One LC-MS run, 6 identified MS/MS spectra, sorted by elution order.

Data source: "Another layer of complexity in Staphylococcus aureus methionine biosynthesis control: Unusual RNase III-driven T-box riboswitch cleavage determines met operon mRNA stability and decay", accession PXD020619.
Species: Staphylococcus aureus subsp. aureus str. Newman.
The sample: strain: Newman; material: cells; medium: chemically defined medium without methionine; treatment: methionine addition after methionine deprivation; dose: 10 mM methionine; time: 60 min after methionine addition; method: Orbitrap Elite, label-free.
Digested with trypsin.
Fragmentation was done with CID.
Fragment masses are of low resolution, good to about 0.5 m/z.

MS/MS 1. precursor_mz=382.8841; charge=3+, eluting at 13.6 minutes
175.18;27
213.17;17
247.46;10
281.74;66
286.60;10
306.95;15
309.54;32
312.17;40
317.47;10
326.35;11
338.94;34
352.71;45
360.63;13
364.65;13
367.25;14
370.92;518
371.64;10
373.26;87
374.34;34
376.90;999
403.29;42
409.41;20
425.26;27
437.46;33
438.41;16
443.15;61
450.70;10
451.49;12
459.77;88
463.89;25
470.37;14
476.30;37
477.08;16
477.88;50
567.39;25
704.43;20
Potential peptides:
  EVLKDHLHR (0.99)
Interpreted peaks:
ion	m/z
y1	175.18
y2	312.17
y3	425.26
y4^2	281.74
y6^2	403.29
y7^2	459.77
b5-H2O	567.39
b6-H2O	704.43
b6-H2O^2	352.71
b8-H2O^2	477.88
precursor-H2O^3	376.90

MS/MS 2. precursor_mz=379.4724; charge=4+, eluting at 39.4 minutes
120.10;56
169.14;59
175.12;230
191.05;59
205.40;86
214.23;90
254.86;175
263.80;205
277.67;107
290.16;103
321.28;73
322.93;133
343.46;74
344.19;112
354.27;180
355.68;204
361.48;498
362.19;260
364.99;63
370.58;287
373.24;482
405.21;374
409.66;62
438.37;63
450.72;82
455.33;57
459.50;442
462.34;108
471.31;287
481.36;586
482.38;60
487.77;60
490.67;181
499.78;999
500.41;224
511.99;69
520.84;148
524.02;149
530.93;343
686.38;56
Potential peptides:
  QKVVVFKPAIDDR (0.99)
Interpreted peaks:
ion	m/z
y1	175.12
y2	290.16
y3	405.21
y6	686.38
y8^2	481.36
y8^3	321.28
y9^2	530.93
y9^3	354.27
b4	455.33
b9^2	499.78
b4-NH3	438.37
imm F	120.10

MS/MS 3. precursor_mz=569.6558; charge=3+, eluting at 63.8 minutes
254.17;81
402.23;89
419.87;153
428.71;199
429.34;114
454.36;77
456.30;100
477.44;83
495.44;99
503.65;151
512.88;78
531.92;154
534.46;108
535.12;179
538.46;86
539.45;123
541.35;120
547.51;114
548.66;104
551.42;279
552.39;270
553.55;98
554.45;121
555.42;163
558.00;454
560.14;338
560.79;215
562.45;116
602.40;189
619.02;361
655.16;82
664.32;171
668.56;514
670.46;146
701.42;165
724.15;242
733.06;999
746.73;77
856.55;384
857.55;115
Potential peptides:
  NKEVLAVDHVNLSIR (0.99)
Interpreted peaks:
ion	m/z
y5	602.40
y6	701.42
y7^2	419.87
y8^2	477.44
y10^2	562.45
y11^2	619.02
y12^2	668.56
y13^2	733.06
y14^3	531.92
b9^2	503.65
b4-NH3	454.36

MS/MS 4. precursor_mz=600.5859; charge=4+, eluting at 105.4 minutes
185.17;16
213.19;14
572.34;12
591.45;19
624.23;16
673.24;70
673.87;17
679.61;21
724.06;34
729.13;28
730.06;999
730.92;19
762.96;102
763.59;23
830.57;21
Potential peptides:
  IVGLFITHGHEDHIGGVPFLLK (0.90)
Interpreted peaks:
ion	m/z
y8	830.57
y18^3	673.24
y20^3	730.06
y21^3	762.96
b2	213.19
b13^2	729.13

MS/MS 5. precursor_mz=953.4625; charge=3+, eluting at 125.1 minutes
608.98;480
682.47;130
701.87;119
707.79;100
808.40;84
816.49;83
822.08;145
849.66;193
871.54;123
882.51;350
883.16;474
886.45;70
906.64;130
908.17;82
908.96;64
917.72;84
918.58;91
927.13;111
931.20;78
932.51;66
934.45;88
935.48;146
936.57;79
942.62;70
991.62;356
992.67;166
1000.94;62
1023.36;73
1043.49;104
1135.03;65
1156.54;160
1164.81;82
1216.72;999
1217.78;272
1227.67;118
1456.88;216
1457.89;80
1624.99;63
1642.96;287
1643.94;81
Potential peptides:
  EVPQNM[+15.9949]LSQLADGGWPQPIVDAYGEK (0.90)
Interpreted peaks:
ion	m/z
y6	682.47
y9	991.62
y11	1216.72
y11^2	608.98
y12^2	701.87
y15^2	816.49
b9	1043.49
b10	1156.54
b11	1227.67
b14	1456.88
b15	1642.96
b15^2	822.08
b17^2	934.45
b15-H2O	1624.99
y9 iso1	992.67
y11 iso1	1217.78
b14 iso1	1457.89
b15 iso1	1643.94

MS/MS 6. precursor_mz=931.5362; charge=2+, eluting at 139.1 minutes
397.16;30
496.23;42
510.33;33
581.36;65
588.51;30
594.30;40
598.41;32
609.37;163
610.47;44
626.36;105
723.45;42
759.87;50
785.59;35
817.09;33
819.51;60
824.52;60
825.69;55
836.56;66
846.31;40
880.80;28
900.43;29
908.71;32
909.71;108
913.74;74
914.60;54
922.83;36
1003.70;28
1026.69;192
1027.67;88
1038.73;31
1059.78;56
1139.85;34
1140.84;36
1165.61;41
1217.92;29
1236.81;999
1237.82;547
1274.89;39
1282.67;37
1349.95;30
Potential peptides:
  VLNEGLPLPDLIIVDGGK (0.90)
Interpreted peaks:
ion	m/z
y6	588.51
y10	1026.69
y11	1139.85
y12	1236.81
y13	1349.95
b6	626.36
b7	723.45
b8	836.56
b12	1274.89
b5-NH3	496.23
b6-NH3	609.37
b8-NH3	819.51
a6	598.41
b6-NH3 iso1	610.47
y10 iso1	1027.67
y12 iso1	1237.82